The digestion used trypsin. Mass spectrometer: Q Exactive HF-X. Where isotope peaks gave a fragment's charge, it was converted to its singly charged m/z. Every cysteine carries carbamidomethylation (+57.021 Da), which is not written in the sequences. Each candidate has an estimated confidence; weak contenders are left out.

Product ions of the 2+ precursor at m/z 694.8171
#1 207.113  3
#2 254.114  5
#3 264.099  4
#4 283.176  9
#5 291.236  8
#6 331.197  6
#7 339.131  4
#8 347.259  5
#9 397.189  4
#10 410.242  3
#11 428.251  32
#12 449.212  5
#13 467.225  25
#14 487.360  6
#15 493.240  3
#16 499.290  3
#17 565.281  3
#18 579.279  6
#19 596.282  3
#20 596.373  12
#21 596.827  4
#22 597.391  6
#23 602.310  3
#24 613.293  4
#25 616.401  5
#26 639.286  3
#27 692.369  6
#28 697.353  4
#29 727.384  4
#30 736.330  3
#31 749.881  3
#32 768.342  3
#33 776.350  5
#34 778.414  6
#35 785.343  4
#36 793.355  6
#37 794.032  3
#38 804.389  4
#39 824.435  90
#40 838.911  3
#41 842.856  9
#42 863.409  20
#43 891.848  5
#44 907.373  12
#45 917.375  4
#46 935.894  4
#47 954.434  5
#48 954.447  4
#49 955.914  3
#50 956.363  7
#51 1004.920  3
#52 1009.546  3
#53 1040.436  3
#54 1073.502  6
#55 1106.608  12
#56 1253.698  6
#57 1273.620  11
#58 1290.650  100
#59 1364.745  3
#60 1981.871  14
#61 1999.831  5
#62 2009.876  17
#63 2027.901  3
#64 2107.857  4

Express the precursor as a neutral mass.
A neutral mass of 1387.620 Da follows from (m/z − 1.00728) × 2.

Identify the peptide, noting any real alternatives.
DS(ph)PGKPPMAPPSK [confident]

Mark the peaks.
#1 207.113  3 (?)
#2 254.114  5 (?)
#3 264.099  4 (?)
#4 283.176  9 (int(PGK))
#5 291.236  8 (?)
#6 331.197  6 (y3)
#7 339.131  4 (b4-H3PO4)
#8 347.259  5 (?)
#9 397.189  4 (int(PPMA))
#10 410.242  3 (y4-H2O)
#11 428.251  32 (y4)
#12 449.212  5 (?)
#13 467.225  25 (b5-H3PO4)
#14 487.360  6 (?)
#15 493.240  3 (?)
#16 499.290  3 (y5)
#17 565.281  3 (?)
#18 579.279  6 (?)
#19 596.282  3 (?)
#20 596.373  12 (?)
#21 596.827  4 (?)
#22 597.391  6 (?)
#23 602.310  3 (?)
#24 613.293  4 (?)
#25 616.401  5 (?)
#26 639.286  3 (?)
#27 692.369  6 (?)
#28 697.353  4 (?)
#29 727.384  4 (y7)
#30 736.330  3 (?)
#31 749.881  3 (?)
#32 768.342  3 (?)
#33 776.350  5 (?)
#34 778.414  6 (?)
#35 785.343  4 (?)
#36 793.355  6 (?)
#37 794.032  3 (?)
#38 804.389  4 (?)
#39 824.435  90 (y8)
#40 838.911  3 (?)
#41 842.856  9 (?)
#42 863.409  20 (b9-H3PO4)
#43 891.848  5 (?)
#44 907.373  12 (?)
#45 917.375  4 (?)
#46 935.894  4 (?)
#47 954.434  5 (?)
#48 954.447  4 (?)
#49 955.914  3 (?)
#50 956.363  7 (?)
#51 1004.920  3 (?)
#52 1009.546  3 (y10)
#53 1040.436  3 (b10-H2O)
#54 1073.502  6 (?)
#55 1106.608  12 (y11)
#56 1253.698  6 (?)
#57 1273.620  11 (y12)
#58 1290.650  100 (?)
#59 1364.745  3 (?)
#60 1981.871  14 (?)
#61 1999.831  5 (?)
#62 2009.876  17 (?)
#63 2027.901  3 (?)
#64 2107.857  4 (?)

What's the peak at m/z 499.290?
The peak at m/z 499.290 is assigned to y5, which represents the last 5 residues (APPSK), charge 1+.